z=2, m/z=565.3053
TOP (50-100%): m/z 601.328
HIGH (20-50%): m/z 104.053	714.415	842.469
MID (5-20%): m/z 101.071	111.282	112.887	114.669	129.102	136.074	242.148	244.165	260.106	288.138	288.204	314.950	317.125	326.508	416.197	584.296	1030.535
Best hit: VGMQLPSELR
Confidence: 99%
Alternative assignments: none
Mods: none; Theoretical neutral mass: 1128.5961 Da; Precursor mass error: -0.1 ppm; Intensity explained: 84%; Backbone bonds with an ion: 5 of 9; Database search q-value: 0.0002; Measured neutral mass: 1128.596 Da
Identified fragments:
  288.20 y2
  601.33 y5
  714.42 y6
  842.47 y7
  1030.54 y9
  288.14 b3
  416.20 b4
  129.10 a2
  242.15 internal-QL
  260.11 internal-MQ
  317.13 internal-GMQ
  101.07 immonium Q
  104.05 immonium M

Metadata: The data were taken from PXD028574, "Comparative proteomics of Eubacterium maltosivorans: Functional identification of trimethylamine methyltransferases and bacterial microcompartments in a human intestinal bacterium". Taxon: Eubacterium maltosivorans. Recorded for this sample: material: cells; medium: basal medium with 2.5 g/L peptone and 2.5 g/L yeast extract; time: late exponential phase. Protease used: trypsin. Fragmentation was carried out by HCD, with Orbitrap Exploris 480 as the instrument.